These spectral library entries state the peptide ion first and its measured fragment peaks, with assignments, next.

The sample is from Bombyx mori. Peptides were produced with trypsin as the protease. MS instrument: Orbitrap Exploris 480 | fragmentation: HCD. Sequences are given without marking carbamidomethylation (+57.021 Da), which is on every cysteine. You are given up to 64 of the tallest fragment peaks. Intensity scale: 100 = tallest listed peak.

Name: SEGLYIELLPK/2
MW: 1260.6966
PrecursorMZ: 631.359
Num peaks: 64
136.077 39 imm Y
143.119 19 internal GL-CO
144.066 6
147.114 18 y1+
154.051 19
159.093 4
169.135 7
171.078 23
171.114 4 internal GL
175.120 23
187.073 4 internal EG
189.088 92 a2+
197.130 18
199.183 4
217.083 79 b2+
226.156 12 y2-H2O+
233.166 3
243.135 15 internal IE
244.167 95 y2+
249.161 15 internal LY-CO
256.094 8 b3-H2O+
261.162 5
272.091 4
274.105 100 b3+
277.156 15 internal LY
287.104 3
305.163 7
310.215 13
322.189 6
334.179 9 internal GLY
341.186 4
356.221 20 internal IEL
357.255 16 y3+
359.195 21 a4+
369.179 4 b4-H2O+
387.190 8 b4+
406.200 24 internal YIE
418.249 8
447.263 5 internal GLYI
457.284 3
463.223 4 internal EGLY
469.303 5 internal IELL
470.337 10 y4+
491.290 5
519.285 33 internal LYIE
532.242 4 b5-H2O+
548.313 3
558.297 4
576.307 14
599.381 19 y5+
604.377 5
613.391 4
614.371 16
644.372 4
661.397 7
689.392 20
703.359 4
712.465 27 y6+
729.379 4
802.476 6
816.451 4
875.531 41 y7+
988.617 4 y8+
1045.637 23 y9+
Probability: 99%

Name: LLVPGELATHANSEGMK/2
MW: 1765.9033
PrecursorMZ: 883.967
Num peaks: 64
155.082 6 internal PG
160.192 3
169.135 3 internal VP-CO
175.120 6
197.130 4 internal VP
199.182 47 a2+
227.177 100 b2+
231.099 8
255.147 7
272.172 6
278.156 3 y2+
284.126 25 internal PGE
326.175 5
326.244 5 b3+
335.179 11 y3+
369.217 6
395.234 3
397.211 14 internal PGEL
440.255 3
468.245 8
482.263 6
500.277 3
551.264 5
555.322 3
579.791 3 y11++
582.774 4
583.303 3
595.349 4
644.310 3 y12++
665.299 8 y6+
672.817 6 y13++
686.382 3
706.356 7
712.339 11 y14-H2O++
721.346 100 y14++
736.335 17 y7+
770.882 14 y15++
777.400 8
784.370 3
840.503 4
855.434 4
856.405 3
865.454 5
866.504 6
873.396 22 y8+
874.388 7
891.440 4
974.442 24 y9+
1045.481 25 y10+
1107.516 7
1158.568 14 y11+
1164.533 6
1287.611 4 y12+
1295.580 7
1296.557 5
1344.640 9 y13+
1345.627 5
1382.747 3
1423.687 6 y14-H2O+
1424.653 8 y14-NH3+
1441.687 78 y14+
1510.805 4
1540.763 3 y15+
1541.754 3 y15+ isotope
Probability: 99%

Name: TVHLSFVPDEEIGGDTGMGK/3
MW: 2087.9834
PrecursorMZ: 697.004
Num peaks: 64
161.130 8
169.135 20
171.114 17
175.120 12
183.114 7 b2-H2O+
186.125 8 y2-H2O+
197.130 9
204.136 17 y2+
213.089 24
213.144 8
226.120 9
241.139 12
244.130 7
249.160 10
255.118 100
260.199 10
267.117 14
269.134 84
283.148 10
292.130 8
338.184 15 b3+
342.132 19 internal PDE
392.200 9 y4+
443.195 15
451.272 9 b4+
471.172 16
485.223 7
493.248 14 y5+
538.305 8 b5+
544.353 7
561.256 7
616.828 7
617.322 9
639.809 13
640.310 16
643.319 10
646.886 7
665.290 13 y7+
667.367 20 b6-H2O+
682.357 34
682.856 41
685.373 15 b6+
687.270 7
687.843 13
688.394 9
701.280 13
705.446 9
722.318 65 y8+
784.443 33 b7+
825.523 7
835.402 20 y9+
965.461 10
969.455 9
983.428 9
1000.511 7
1089.505 12
1096.514 7
1120.533 7
1123.567 18
1125.570 12 b10+
1137.582 29
1254.609 9 b11+
1285.633 15
1286.616 9
Probability: 99%

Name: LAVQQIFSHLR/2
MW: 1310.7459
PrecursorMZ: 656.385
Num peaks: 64
136.077 100
143.119 20
147.114 16
157.135 27 a2+
159.093 45
169.135 11
170.062 9
171.114 11
173.130 9
175.120 39 y1+
183.150 18
185.130 57 b2+
197.130 12
199.182 10
201.124 11
211.146 20
215.140 10
223.110 10
227.177 7
228.136 20
233.167 6
240.100 7
244.167 10
251.104 8
257.126 12
261.160 8
262.153 9
284.200 13 b3+
288.206 8 y2+
293.115 11
366.131 9
375.238 9
388.228 10
495.250 7
497.272 10
501.322 8
505.784 13 y8-H2O++
506.281 16 y8-NH3++
512.299 25 y4+
559.361 21
572.357 23
659.367 56 y5+
660.379 24
672.443 9
700.356 8
703.395 32
772.453 47 y6+
793.389 10
801.494 15
816.484 23
883.483 12 y7-NH3+
900.512 68 y7+
942.457 11
945.527 11
952.528 7
953.531 17
972.520 9
989.517 34
1011.541 15 y8-NH3+
1028.571 51 y8+
1043.518 11
1102.605 9
1127.637 17 y9+
1139.608 8
Probability: 99%

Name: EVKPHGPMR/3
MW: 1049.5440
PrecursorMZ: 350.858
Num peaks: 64
110.072 50 imm H
112.088 7 imm R-NH3
113.072 7
115.088 9
120.082 19
126.092 7
127.087 5
128.071 19
129.103 100
130.087 31
136.077 27
141.067 8
147.114 43
155.083 9
155.119 6
157.098 6
158.094 6 y1-NH3+
171.115 10
175.120 37 y1+
181.098 10
183.115 25
191.021 8
196.146 7
197.130 8
199.182 9
201.125 8 a2+
202.111 10 y3++
203.094 6
206.032 10
207.125 5
209.105 10
215.142 6
226.157 7
231.090 17
232.077 5
235.121 11
244.168 13
244.934 7
246.182 10
262.946 15
273.165 30
278.126 6
286.948 7
287.169 14
299.151 6 y5++
303.215 6
304.951 6
306.162 11 y2+
322.971 8
338.673 6
348.180 8
403.215 18 y3+
431.244 9
436.260 6 b4-H2O+
439.206 6
457.254 8
460.238 31 y4+
476.271 6
477.252 29
499.255 5
586.299 32
597.299 7 y5+
604.281 6
694.351 8 y6+
Probability: 99%